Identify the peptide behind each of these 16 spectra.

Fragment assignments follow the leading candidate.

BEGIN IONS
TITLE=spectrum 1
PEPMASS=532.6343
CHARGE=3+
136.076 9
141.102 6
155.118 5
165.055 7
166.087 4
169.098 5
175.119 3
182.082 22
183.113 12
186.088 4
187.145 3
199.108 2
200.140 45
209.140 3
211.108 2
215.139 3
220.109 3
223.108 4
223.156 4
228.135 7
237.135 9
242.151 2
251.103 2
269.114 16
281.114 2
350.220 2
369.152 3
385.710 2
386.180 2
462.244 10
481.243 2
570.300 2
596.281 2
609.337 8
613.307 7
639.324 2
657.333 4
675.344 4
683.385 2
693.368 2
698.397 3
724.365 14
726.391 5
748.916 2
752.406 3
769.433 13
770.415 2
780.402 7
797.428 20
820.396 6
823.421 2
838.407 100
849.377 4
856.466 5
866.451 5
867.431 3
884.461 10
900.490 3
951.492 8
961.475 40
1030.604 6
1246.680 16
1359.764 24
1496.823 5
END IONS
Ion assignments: 175.119: y_1 +R, 1030.604: y_9, 1246.680: y_11 +TD, 1359.764: y_12 +I, 1496.823: y_13 +H, 748.916: y_13++, 237.135: b_2 +VH, 350.220: b_3 +I, 900.490: y_8-NH3, 209.140: a_2
Ranking:
- VHITDISGRETIVR (90%)
Backbone bonds with an ion: 5 of 13
Source protein: Small ribosomal subunit protein uS11 (rps-14, P48150)
Measured neutral mass: 1594.881 Da

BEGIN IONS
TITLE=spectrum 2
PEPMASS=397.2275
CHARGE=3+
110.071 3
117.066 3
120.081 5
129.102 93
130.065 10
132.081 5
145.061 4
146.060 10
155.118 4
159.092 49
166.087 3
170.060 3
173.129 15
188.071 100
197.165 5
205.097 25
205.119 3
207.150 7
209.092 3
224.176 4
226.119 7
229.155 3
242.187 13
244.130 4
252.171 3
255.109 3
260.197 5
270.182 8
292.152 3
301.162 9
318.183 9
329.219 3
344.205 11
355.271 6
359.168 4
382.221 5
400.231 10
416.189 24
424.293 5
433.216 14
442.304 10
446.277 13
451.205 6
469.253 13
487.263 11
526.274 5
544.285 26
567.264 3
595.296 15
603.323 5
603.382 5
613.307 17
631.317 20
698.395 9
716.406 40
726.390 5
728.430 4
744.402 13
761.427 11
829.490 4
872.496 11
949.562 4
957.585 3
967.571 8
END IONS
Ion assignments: 205.097: y_1 +W, 318.183: y_2 +L, 446.277: y_3 +K, 145.061: b_2 +GS, 301.162: b_3 +R, 416.189: b_4 +D, 544.285: b_5 +K, 631.317: b_6 +S, 744.402: b_7 +I, 872.496: b_8 +K, 526.274: b_5-H2O, 613.307: b_6-H2O, 726.390: b_7-H2O, 967.571: b_9-H2O, 117.066: a_2, 603.323: a_6, 716.406: a_7, 329.219: internal KSI, 355.271: internal IKL, 359.168: internal SRD, 400.231: internal RDK, 442.304: internal SIKL, 487.263: internal SRDK, 159.092: imm W
Ranking:
- GSRDKSIKLW (99%)
Backbone bonds with an ion: 8 of 9
Source protein: Small ribosomal subunit protein RACK1 (rack-1, Q21215)
Measured neutral mass: 1188.661 Da

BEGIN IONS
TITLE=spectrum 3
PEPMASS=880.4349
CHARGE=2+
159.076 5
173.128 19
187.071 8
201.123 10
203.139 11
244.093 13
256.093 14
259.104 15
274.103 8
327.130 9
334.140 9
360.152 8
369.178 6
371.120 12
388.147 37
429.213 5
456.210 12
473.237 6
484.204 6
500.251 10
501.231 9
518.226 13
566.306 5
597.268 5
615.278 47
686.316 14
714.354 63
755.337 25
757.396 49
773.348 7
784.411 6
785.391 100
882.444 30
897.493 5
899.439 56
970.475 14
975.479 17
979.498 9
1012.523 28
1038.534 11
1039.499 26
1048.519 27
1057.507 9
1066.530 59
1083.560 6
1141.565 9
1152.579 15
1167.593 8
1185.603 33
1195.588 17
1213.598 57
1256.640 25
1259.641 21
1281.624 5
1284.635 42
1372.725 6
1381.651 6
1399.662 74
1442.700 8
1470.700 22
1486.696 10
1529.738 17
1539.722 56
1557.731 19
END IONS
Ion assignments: 203.139: y_2 +IA, 975.479: y_10, 1259.641: y_13 +GRA, 1372.725: y_14 +I, 259.104: b_3 +SGN, 388.147: b_4 +E, 501.231: b_5 +I, 714.354: b_7 +GR, 785.391: b_8 +A, 882.444: b_9 +P, 979.498: b_10 +P, 1066.530: b_11 +S, 1213.598: b_12 +F, 1284.635: b_13 +A, 1399.662: b_14 +D, 1470.700: b_15 +A, 1557.731: b_16 +S, 371.120: b_4-NH3, 484.204: b_5-NH3, 1048.519: b_11-H2O, 1195.588: b_12-H2O, 1381.651: b_14-H2O, 1539.722: b_16-H2O, 360.152: a_4, 473.237: a_5, 757.396: a_8, 1038.534: a_11, 1185.603: a_12, 1256.640: a_13, 1442.700: a_15, 1529.738: a_16, 159.076: internal AS, 173.128: internal SI-CO, 187.071: internal AD, 201.123: internal SI, 244.093: internal NE, 256.093: internal DAS-H2O, 274.103: internal DAS, 334.140: internal FAD, 429.213: internal PPSF, 500.251: internal PPSFA, 518.226: internal PSFAD, 615.278: internal PPSFAD
Ranking:
- SGNEIGRAPPSFADASIA (99%)
Backbone bonds with an ion: 13 of 17
Source protein: F-ATPase gamma subunit (CELE_Y69A2AR.18, Q95XJ0)
Measured neutral mass: 1758.855 Da

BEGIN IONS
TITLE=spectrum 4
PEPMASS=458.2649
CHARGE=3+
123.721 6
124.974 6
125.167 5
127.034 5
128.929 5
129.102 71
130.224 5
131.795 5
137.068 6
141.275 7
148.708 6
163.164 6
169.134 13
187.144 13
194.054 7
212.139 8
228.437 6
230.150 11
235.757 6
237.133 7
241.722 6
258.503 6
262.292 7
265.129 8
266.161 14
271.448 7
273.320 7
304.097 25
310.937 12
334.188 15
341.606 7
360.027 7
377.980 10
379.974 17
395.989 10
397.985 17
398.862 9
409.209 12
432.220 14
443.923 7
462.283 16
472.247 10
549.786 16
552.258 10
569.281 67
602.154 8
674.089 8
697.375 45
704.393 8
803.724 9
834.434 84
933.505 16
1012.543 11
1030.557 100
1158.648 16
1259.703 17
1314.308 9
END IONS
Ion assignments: 432.220: y_3 +REQ, 569.281: y_4 +H, 697.375: y_5 +K, 834.434: y_6 +H, 933.505: y_7 +V, 1030.557: y_8 +P, 1158.648: y_9 +K, 1259.703: y_10 +T, 552.258: y_4-NH3, 409.209: y_6-NH3++, 1012.543: y_8-H2O, 462.283: b_8-H2O++, 187.144: a_2, 212.139: internal TK-H2O, 230.150: internal TK, 237.133: internal VH, 266.161: internal HK, 334.188: internal PVH
Ranking:
- ITKPVHKHREQ (99%)
Backbone bonds with an ion: 8 of 10
Source protein: Large ribosomal subunit protein eL15 (rpl-15, P91374)
Measured neutral mass: 1371.773 Da

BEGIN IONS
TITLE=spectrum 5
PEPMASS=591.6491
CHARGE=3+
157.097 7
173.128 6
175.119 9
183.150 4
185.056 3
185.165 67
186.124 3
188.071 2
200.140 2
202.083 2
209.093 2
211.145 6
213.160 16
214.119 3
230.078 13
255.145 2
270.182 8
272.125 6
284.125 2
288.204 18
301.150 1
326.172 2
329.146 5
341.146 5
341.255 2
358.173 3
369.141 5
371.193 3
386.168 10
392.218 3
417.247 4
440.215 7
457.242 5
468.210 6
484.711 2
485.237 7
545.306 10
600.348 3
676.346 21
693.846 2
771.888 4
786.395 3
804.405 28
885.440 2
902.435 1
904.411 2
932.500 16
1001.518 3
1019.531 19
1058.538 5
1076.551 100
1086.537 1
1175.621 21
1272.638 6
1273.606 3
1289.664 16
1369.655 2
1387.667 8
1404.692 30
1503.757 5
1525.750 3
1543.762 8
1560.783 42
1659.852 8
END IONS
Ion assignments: 175.119: y_1 +R, 288.204: y_2 +I, 417.247: y_3 +E, 545.306: y_4 +Q, 676.346: y_5 +M, 804.405: y_6 +Q, 932.500: y_7 +K, 1019.531: y_8 +S, 1076.551: y_9 +G, 1175.621: y_10 +V, 1289.664: y_11 +N, 1404.692: y_12 +D, 1503.757: y_13 +V, 1560.783: y_14 +G, 1659.852: y_15 +V, 213.160: b_2 +LV, 270.182: b_3 +G, 786.395: y_6-H2O, 1001.518: y_8-H2O, 1058.538: y_9-H2O, 1272.638: y_11-NH3, 1387.667: y_12-NH3, 693.846: y_12-H2O++, 1543.762: y_14-NH3, 771.888: y_14-H2O++, 185.165: a_2, 157.097: internal VG, 186.124: internal NV-CO, 202.083: internal DN-CO, 214.119: internal NV, 230.078: internal DN, 272.125: internal GVD, 329.146: internal VDN, 358.173: internal NVGS, 371.193: internal QEI, 386.168: internal GVDN
Ranking:
- LVGVDNVGSKQMQEIR (99%)
Backbone bonds with an ion: 15 of 15
Source protein: Large ribosomal subunit protein uL10 (rplp-0, Q93572)
Measured neutral mass: 1771.925 Da

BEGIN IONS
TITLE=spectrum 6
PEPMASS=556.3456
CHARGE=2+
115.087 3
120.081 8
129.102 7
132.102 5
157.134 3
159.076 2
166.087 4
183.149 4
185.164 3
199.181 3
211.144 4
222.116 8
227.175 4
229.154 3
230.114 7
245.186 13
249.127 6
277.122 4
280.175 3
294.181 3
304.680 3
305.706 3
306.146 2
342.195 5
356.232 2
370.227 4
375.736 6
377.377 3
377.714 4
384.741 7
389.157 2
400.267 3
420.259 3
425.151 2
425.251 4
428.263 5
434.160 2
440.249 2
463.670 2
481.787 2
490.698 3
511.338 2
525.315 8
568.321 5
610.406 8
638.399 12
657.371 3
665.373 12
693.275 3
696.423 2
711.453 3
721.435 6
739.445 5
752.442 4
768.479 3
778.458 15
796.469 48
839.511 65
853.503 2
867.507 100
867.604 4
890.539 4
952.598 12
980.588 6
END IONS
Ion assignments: 132.102: y_1 +L, 245.186: y_2 +I, 428.263: b_4, 525.315: b_5 +P, 638.399: b_6 +I, 739.445: b_7 +T, 370.227: b_7++, 796.469: b_8 +G, 867.507: b_9 +A, 980.588: b_10 +I, 227.175: y_2-H2O, 721.435: b_7-H2O, 778.458: b_8-H2O, 425.251: b_9-H2O++, 400.267: a_4, 610.406: a_6, 711.453: a_7, 768.479: a_8, 839.511: a_9, 952.598: a_10, 159.076: internal TG, 183.149: internal LP-CO, 211.144: internal LP, 230.114: internal TGA, 440.249: internal PITGA
Ranking:
- TRGLPITGAIL (99%)
Backbone bonds with an ion: 7 of 10
Source protein: OCIA domain-containing protein (CELE_F48C1.6, O01572)
Measured neutral mass: 1110.677 Da

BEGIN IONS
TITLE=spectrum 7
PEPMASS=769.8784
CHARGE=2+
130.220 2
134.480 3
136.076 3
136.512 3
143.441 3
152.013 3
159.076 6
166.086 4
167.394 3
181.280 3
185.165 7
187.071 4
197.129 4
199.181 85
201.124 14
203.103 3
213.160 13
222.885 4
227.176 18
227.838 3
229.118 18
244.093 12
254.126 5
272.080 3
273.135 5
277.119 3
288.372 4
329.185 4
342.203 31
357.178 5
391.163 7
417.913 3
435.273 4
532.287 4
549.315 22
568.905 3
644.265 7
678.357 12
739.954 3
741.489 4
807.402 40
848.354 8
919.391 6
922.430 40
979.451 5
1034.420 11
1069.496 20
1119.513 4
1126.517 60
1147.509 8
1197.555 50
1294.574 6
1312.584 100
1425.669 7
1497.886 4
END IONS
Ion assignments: 166.086: y_1 +F, 435.273: y_3 +RI, 549.315: y_4 +N, 678.357: y_5 +E, 807.402: y_6 +E, 922.430: y_7 +D, 1069.496: y_8 +F, 1126.517: y_9 +G, 1197.555: y_10 +A, 1312.584: y_11 +D, 1425.669: y_12 +I, 227.176: b_2 +LI, 342.203: b_3 +D, 532.287: y_4-NH3, 1294.574: y_11-H2O, 199.181: a_2, 159.076: internal DA-CO, 187.071: internal DA, 201.124: internal ID-CO, 229.118: internal ID, 244.093: internal EN, 357.178: internal IDAG, 391.163: internal DAGF
Ranking:
- LIDAGFDEENRIF (99%)
Backbone bonds with an ion: 11 of 12
Source protein: DNA polymerase V (CELE_K04C2.2, Q21210)
Measured neutral mass: 1537.742 Da

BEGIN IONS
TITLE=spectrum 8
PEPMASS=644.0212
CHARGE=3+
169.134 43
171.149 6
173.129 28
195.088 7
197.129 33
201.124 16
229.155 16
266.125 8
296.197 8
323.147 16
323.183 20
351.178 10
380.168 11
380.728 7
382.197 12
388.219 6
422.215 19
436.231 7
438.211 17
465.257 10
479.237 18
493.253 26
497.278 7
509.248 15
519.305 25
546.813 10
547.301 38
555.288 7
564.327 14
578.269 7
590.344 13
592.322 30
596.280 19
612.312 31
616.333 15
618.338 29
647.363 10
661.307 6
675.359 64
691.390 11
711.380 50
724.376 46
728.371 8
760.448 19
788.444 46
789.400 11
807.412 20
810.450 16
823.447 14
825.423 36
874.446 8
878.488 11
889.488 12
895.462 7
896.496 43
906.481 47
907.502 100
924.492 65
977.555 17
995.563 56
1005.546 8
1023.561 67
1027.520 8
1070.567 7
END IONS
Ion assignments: 555.288: y_6, 612.312: y_7 +G, 711.380: y_8 +V, 810.450: y_9 +V, 907.502: y_10 +P, 323.183: b_3 +KGH, 438.211: b_4 +D, 509.248: b_5 +A, 596.280: b_6 +S, 724.376: b_7 +K, 825.423: b_8 +T, 924.492: b_9 +V, 1023.561: b_10 +V, 889.488: y_10-H2O, 578.269: b_6-H2O, 807.412: b_8-H2O, 906.481: b_9-H2O, 1005.546: b_10-H2O, 896.496: a_9, 995.563: a_10, 169.134: internal VP-CO, 173.129: internal TV-CO, 195.088: internal GH, 197.129: internal VP, 201.124: internal TV, 266.125: internal GHA, 296.197: internal VVP, 323.147: internal GGHA, 351.178: internal VGGH, 388.219: internal ASKT, 547.301: internal PVVGGH
Ranking:
- KGHDASKTVVPVVGGHAGIT (99%)
Backbone bonds with an ion: 12 of 19
Source protein: Malate dehydrogenase, mitochondrial (mdh-2, O02640)
Measured neutral mass: 1929.042 Da

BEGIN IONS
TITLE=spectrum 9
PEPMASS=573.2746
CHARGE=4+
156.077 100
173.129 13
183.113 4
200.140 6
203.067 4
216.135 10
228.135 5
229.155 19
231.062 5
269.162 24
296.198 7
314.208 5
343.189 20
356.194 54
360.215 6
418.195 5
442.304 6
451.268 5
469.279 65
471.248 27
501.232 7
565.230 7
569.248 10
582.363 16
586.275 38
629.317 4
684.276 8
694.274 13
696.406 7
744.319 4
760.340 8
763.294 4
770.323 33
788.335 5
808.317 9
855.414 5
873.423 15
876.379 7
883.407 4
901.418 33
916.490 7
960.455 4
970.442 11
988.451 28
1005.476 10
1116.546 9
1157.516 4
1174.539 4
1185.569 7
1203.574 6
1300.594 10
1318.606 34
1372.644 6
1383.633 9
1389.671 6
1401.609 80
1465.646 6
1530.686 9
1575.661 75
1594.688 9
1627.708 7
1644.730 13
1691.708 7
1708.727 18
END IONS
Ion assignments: 156.077: y_1 +H, 269.162: y_2 +I, 356.194: y_3 +S, 469.279: y_4 +I, 582.363: y_5 +I, 696.406: y_6 +N, 1174.539: y_10, 1389.671: y_12 +SK, 343.189: b_2 +RW, 471.248: b_3 +Q, 586.275: b_4 +D, 788.335: b_6 +DS, 901.418: b_7 +L, 988.451: b_8 +S, 1116.546: b_9 +K, 1203.574: b_10 +S, 1318.606: b_11 +D, 1465.646: b_12 +M(ox), 1594.688: b_13 +E, 1708.727: b_14 +N, 451.268: y_4-H2O, 1157.516: y_10-NH3, 1372.644: y_12-NH3, 569.248: b_4-NH3, 684.276: b_5-NH3, 770.323: b_6-H2O, 883.407: b_7-H2O, 970.442: b_8-H2O, 1185.569: b_10-H2O, 1300.594: b_11-H2O, 1530.686: b_13-CH4SO, 1644.730: b_14-CH4SO, 1691.708: b_14-NH3, 760.340: a_6, 873.423: a_7, 960.455: a_8, 200.140: internal NI-CO, 203.067: internal DS, 216.135: internal SK, 228.135: internal NI, 231.062: internal DD, 296.198: internal IIS-H2O, 314.208: internal IIS, 418.195: internal SKSD
Ranking:
- RWQDDSLSKSDM(ox)ENIISIH (99%)
Backbone bonds with an ion: 16 of 18
Source protein: Probable holocytochrome-c-type synthase (cchl-1, P53703)
Measured neutral mass: 2289.069 Da

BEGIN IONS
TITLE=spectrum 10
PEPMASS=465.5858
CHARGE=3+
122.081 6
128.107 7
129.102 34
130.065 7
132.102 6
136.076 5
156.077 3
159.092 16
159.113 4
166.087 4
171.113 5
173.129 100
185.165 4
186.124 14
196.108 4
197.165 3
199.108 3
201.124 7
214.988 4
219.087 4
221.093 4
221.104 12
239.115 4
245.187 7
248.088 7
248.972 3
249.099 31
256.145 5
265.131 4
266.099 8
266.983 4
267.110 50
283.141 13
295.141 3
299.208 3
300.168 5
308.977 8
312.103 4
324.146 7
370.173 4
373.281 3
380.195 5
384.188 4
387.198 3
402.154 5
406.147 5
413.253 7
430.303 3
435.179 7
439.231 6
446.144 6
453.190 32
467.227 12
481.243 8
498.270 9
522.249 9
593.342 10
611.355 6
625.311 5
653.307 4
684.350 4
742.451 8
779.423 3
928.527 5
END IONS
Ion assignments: 132.102: y_1 +L, 245.187: y_2 +L, 373.281: y_3 +K, 430.303: y_4 +G, 742.451: y_7 +PTN, 928.527: y_8 +W, 201.124: b_2 +SI, 467.227: b_4 +EH, 653.307: b_5 +W, 173.129: a_2, 439.231: a_4, 625.311: a_5, 299.208: internal GKL, 300.168: internal NGK, 370.173: internal PTNG, 380.195: internal IEH, 413.253: internal NGKL, 435.179: internal EHW-H2O, 453.190: internal EHW, 498.270: internal PTNGK, 522.249: internal HWPT, 611.355: internal PTNGKL, 159.092: imm W
Ranking:
- SIEHWPTNGKLL (98%)
Backbone bonds with an ion: 7 of 11
Source protein: Large ribosomal subunit protein mL50 (mrpl-50, Q22623)
Measured neutral mass: 1393.736 Da

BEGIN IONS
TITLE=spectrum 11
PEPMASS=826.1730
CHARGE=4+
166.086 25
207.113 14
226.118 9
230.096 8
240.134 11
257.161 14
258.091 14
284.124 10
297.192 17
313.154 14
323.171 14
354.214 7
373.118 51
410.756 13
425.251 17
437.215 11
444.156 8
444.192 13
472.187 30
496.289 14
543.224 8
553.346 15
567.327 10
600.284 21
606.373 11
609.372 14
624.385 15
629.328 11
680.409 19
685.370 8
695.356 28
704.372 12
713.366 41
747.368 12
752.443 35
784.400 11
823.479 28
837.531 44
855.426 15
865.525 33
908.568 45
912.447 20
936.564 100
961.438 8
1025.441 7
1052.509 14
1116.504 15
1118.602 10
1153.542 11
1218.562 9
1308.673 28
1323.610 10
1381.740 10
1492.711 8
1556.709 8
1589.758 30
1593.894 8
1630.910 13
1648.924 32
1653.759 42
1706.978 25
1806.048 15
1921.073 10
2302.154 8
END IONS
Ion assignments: 166.086: y_1 +F, 313.154: y_2 +F, 629.328: y_5 +KTS, 855.426: y_7 +PE, 912.447: y_8 +G, 1116.504: y_10 +GM(ox), 1556.709: y_14, 1653.759: y_15 +P, 257.161: b_3 +KGA, 354.214: b_4 +P, 425.251: b_5 +A, 553.346: b_6 +K, 624.385: b_7 +A, 752.443: b_9 +GA, 865.525: b_10 +I, 936.564: b_11 +A, 1308.673: b_14 +PC(cam)D, 704.372: b_15++ +V, 1648.924: b_17 +KL, 1052.509: y_10-CH4SO, 1492.711: y_14-CH4SO, 1589.758: y_15-CH4SO, 240.134: b_3-NH3, 606.373: b_7-H2O, 1630.910: b_17-H2O, 837.531: a_10, 908.568: a_11, 226.118: internal PQ, 230.096: internal PC(cam)-CO, 258.091: internal PC(cam), 284.124: internal GPE, 297.192: internal PAK, 323.171: internal PPQ, 373.118: internal PC(cam)D, 437.215: internal PPQN, 444.156: internal APC(cam)D, 472.187: internal PC(cam)DV, 496.289: internal PAKAGA, 600.284: internal PC(cam)DVK, 713.366: internal PC(cam)DVKL
Ranking:
- KGAPAKAGAIAPC(cam)DVKLPPQNTGM(ox)GPEKTSFF (99%)
Backbone bonds with an ion: 18 of 31
Source protein: Large ribosomal subunit protein uL10 (rplp-0, Q93572)
Measured neutral mass: 3300.663 Da

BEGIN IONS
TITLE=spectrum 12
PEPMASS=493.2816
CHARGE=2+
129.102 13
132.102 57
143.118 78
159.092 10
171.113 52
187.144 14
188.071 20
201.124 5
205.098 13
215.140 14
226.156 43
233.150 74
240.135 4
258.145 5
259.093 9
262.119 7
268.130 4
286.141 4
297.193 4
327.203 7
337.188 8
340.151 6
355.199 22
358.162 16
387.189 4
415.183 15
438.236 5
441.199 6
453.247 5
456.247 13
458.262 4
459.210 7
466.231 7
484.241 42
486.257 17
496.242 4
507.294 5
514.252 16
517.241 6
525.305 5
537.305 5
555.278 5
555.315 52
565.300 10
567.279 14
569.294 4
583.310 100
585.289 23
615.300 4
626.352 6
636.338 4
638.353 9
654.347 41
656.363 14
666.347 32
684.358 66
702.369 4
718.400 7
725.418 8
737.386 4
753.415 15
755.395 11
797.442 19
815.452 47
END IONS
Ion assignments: 132.102: y_1 +L, 233.150: y_2 +T, 718.400: y_6, 815.452: y_7 +P, 171.113: b_2 +VA, 525.305: b_5 +PKE, 654.347: b_6 +E, 753.415: b_7 +V, 215.140: y_2-H2O, 797.442: y_7-H2O, 507.294: b_5-H2O, 636.338: b_6-H2O, 143.118: a_2, 626.352: a_6, 725.418: a_7, 297.193: internal APK, 337.188: internal PKE-H2O, 340.151: internal EEV-H2O, 355.199: internal PKE, 358.162: internal EEV, 387.189: internal KEE, 459.210: internal EEVT, 484.241: internal PKEE, 486.257: internal KEEV, 583.310: internal PKEEV, 684.358: internal PKEEVT
Ranking:
- VAPKEEVTL (99%)
Backbone bonds with an ion: 6 of 8
Source protein: Translocon-associated protein subunit alpha (trap-1, Q95XT5)
Measured neutral mass: 984.549 Da

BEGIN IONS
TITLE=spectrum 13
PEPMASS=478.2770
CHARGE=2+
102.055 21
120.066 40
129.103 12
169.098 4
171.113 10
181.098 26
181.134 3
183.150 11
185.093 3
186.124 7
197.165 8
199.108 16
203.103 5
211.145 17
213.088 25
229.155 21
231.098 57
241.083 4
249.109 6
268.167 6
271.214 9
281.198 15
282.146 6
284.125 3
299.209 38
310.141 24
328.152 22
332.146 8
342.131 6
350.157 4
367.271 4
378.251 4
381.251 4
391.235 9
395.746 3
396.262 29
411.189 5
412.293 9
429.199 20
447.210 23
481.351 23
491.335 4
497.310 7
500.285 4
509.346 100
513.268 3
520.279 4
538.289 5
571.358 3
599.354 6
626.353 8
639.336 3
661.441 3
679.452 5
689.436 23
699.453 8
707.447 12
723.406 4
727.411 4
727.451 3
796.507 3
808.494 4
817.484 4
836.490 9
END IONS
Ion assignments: 120.066: y_1 +T, 249.109: y_2 +E, 350.157: y_3 +T, 447.210: y_4 +P, 186.124: b_2 +KG, 299.209: b_3 +I, 396.262: b_4 +P, 509.346: b_5 +L, 707.447: b_7 +PT, 836.490: b_8 +E, 102.055: y_1-H2O, 231.098: y_2-H2O, 332.146: y_3-H2O, 429.199: y_4-H2O, 639.336: y_6-H2O, 169.098: b_2-NH3, 281.198: b_3-H2O, 378.251: b_4-H2O, 491.335: b_5-H2O, 689.436: b_7-H2O, 271.214: a_3, 481.351: a_5, 679.452: a_7, 808.494: a_8, 171.113: internal GI, 181.098: internal PT-H2O, 183.150: internal IP-CO, 199.108: internal PT, 211.145: internal IP, 268.167: internal GIP, 310.141: internal PTE-H2O, 328.152: internal PTE, 381.251: internal GIPL, 538.289: internal PLPTE
Ranking:
- KGIPLPTET (99%)
Backbone bonds with an ion: 7 of 8
Source protein: ATP synthase F(0) complex subunit B1, mitochondrial (asb-1, Q20053)
Measured neutral mass: 954.539 Da

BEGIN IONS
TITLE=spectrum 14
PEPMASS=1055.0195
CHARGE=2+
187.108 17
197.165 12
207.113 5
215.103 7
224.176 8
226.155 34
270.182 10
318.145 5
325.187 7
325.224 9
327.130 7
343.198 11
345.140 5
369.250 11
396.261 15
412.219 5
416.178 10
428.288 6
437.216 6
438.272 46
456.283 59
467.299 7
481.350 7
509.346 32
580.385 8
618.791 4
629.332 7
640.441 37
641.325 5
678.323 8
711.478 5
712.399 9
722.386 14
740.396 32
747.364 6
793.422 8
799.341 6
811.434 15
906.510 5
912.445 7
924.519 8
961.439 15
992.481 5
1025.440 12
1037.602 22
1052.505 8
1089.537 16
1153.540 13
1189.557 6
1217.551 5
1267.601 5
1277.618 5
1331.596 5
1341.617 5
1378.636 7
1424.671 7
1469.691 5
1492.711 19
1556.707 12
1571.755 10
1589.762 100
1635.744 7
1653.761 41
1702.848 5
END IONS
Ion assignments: 629.332: y_5, 912.445: y_8 +GPE, 1217.551: y_11 +TGM(ox), 1331.596: y_12 +N, 1556.707: y_14 +PQ, 1653.761: y_15 +P, 215.103: b_2 +DV, 343.198: b_3 +K, 456.283: b_4 +L, 1052.505: y_10-CH4SO, 1267.601: y_12-CH4SO, 1492.711: y_14-CH4SO, 1589.762: y_15-CH4SO, 1635.744: y_15-H2O, 1702.848: y_16-CH4SO, 325.187: b_3-H2O, 438.272: b_4-H2O, 187.108: a_2, 428.288: a_4, 412.219: internal GPEK, 437.216: internal PPQN
Ranking:
- DVKLPPQNTGM(ox)GPEKTSFF (90%)
Backbone bonds with an ion: 8 of 18
Source protein: Large ribosomal subunit protein uL10 (rplp-0, Q93572)
Measured neutral mass: 2108.024 Da

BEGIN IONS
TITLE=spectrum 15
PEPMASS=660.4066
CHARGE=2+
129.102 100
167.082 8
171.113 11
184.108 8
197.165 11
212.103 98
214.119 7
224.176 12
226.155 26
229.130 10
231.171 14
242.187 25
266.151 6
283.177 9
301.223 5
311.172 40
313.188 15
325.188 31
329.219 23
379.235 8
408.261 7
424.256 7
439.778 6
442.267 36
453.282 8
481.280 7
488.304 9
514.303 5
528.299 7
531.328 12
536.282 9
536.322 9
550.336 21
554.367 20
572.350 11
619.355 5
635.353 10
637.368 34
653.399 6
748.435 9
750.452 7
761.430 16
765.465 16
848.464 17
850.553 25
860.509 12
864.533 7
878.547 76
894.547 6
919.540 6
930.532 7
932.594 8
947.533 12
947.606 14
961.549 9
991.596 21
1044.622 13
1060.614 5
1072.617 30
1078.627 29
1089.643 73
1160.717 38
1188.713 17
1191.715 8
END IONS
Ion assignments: 231.171: y_2 +VL, 442.267: y_4 +PN, 894.547: y_8, 991.596: y_9 +P, 1078.627: y_10 +S, 1191.715: y_11 +L, 242.187: b_2 +KL, 329.219: b_3 +S, 554.367: b_5 +PK, 765.465: b_7 +PN, 878.547: b_8 +L, 439.778: b_8++, 488.304: b_9++ +P, 1089.643: b_10 +N, 1188.713: b_11 +V, 424.256: y_4-H2O, 1060.614: y_10-H2O, 224.176: b_2-H2O, 408.261: b_4-H2O, 748.435: b_7-NH3, 1072.617: b_10-NH3, 536.322: b_10-H2O++, 301.223: a_3, 850.553: a_8, 1160.717: a_11, 311.172: internal PNV, 313.188: internal SPK, 325.188: internal PNL, 453.282: internal KPNL, 536.282: internal PNLPN, 550.336: internal PKPNL, 635.353: internal PNLPNV
Ranking:
- KLSPKPNLPNVL (99%)
Backbone bonds with an ion: 10 of 11
Source protein: Nuclear Pore complex Protein (npp-9, Q86G90)
Measured neutral mass: 1318.799 Da

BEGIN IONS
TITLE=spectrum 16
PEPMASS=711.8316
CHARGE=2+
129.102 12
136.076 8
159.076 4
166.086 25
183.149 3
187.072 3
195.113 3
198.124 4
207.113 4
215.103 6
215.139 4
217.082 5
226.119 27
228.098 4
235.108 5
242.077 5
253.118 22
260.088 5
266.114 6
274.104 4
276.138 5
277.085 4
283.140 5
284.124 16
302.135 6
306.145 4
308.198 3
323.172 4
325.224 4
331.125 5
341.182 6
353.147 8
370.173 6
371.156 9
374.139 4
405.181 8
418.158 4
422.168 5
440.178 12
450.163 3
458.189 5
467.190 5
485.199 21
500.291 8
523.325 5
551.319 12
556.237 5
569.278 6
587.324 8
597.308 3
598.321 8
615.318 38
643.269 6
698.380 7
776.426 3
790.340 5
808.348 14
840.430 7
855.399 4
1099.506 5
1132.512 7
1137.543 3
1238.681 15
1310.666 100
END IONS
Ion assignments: 166.086: y_1 +F, 253.118: y_2 +S, 808.348: y_8, 276.138: b_2 +KM(ox), 405.181: b_3 +E, 615.318: b_5 +PL, 840.430: b_7 +PQ, 1099.506: b_10 +GSD, 235.108: y_2-H2O, 306.145: y_3-H2O, 790.340: y_8-H2O, 341.182: b_3-CH4SO, 551.319: b_5-CH4SO, 597.308: b_5-H2O, 776.426: b_7-CH4SO, 587.324: a_5, 242.077: internal GSD-H2O, 260.088: internal GSD, 274.104: internal SDA, 283.140: internal PQG, 308.198: internal PLP, 331.125: internal GSDA, 370.173: internal PQGS, 374.139: internal M(ox)EP, 485.199: internal PQGSD, 556.237: internal PQGSDA
Ranking:
- KM(ox)EPLPQGSDASF (99%)
Backbone bonds with an ion: 7 of 12
Source protein: HORMA domain-containing protein (him-3, G5EBG0)
Measured neutral mass: 1421.649 Da

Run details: Species of origin: Caenorhabditis elegans. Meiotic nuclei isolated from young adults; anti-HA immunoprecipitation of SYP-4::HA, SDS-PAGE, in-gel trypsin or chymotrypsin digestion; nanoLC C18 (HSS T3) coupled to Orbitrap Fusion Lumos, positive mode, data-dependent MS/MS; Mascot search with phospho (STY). Cleavage enzyme: chymotrypsin.